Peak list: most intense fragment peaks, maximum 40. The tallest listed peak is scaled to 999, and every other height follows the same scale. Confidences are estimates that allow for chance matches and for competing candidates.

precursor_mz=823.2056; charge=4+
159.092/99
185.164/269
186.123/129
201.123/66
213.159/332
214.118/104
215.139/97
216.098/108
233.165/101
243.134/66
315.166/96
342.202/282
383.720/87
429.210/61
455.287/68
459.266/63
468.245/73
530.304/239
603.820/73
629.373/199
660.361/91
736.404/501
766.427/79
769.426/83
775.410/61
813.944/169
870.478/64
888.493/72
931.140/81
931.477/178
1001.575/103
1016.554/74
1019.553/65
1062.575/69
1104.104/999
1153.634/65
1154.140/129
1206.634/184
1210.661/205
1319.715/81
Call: LVELTNTVNVPQEIIH(+57.02)LIGSGPAAHVAGVAGR, 40%
Precursor neutral mass: 3288.793 Da
Interpreted peaks: 185.16 [a2], 186.12 [internal-VN-CO], 201.12 [internal-TV], 213.16 [b2], 214.12 [internal-VN], 215.14 [internal-LT], 216.10 [internal-TN], 243.13 [internal-EL], 315.17 [internal-NTV], 342.20 [b3], 383.72 [y8 2+], 429.21 [internal-NTVN], 455.29 [b4], 459.27 [y5], 468.25 [internal-PQEI], 530.30 [y6], 603.82 [y14 2+], 629.37 [y7], 660.36 [y15 2+], 736.40 [y22 3+], 766.43 [y8], 769.43 [y23 3+], 775.41 [internal-PQEIIH(+57.02)], 813.94 [y17 2+], 1062.58 [y12], 1104.10 [y22 2+], 1153.63 [y23 2+], 1154.14 [y23 2+ iso1], 1206.63 [y14], 1210.66 [y24 2+], 1319.72 [y15]

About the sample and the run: Organism: Drosophila melanogaster. Sample conditions: material: ovary; genotype: transgenic Zucchini-TurboID; treatment: bait: Zucchini-TurboID; extract: streptavidin-enriched biotinylated peptides. Cleavage enzyme: trypsin. Instrument = Orbitrap Eclipse; fragmentation = HCD.